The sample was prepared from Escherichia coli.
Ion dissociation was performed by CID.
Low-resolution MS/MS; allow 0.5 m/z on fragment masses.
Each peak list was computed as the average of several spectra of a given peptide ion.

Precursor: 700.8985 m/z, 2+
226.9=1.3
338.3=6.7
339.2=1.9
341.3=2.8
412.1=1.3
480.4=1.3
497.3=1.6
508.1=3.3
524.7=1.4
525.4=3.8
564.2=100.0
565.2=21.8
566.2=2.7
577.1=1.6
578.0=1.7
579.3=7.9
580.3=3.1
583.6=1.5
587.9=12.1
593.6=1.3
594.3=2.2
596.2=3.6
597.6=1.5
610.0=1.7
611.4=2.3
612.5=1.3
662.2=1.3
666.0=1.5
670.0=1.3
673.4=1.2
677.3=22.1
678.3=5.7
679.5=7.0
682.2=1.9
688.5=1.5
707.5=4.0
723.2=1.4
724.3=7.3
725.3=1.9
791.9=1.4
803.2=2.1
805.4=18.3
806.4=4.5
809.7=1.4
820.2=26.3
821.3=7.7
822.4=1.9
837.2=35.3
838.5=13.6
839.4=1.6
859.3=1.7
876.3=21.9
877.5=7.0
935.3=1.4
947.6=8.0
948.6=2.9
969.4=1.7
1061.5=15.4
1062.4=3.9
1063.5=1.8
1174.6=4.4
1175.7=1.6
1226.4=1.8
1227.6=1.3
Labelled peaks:
564.2	y4+
837.2	b8+
677.3	y5+
876.3	y7+
565.2	y4+ isotope
805.4	y6+
1061.5	y9+
587.9	y10++
947.6	y8+
579.3	b6-NH3+
724.3	b7+
338.3	y2+
678.3	y5+ isotope
806.4	y6+ isotope
1174.6	y10+
707.5	b7-NH3+
1062.4	y9+ isotope
525.4	b5+
596.2	b6+
508.1	b5-NH3+
580.3	b6-NH3+ isotope
948.6	y8+ isotope
725.3	b7+ isotope
1175.7	y10+ isotope
Interpretation: LILNAAQIPEYR, high, 99%
Mods: none
Share of listed intensity explained: 73%
Backbone bonds with an ion: 8 of 11
Protein match: Transaldolase B (talB, P0A870)
Protein positions: 38-49
Organism: Escherichia coli
Residues the ladder does not order: P9-E10, Y11-R12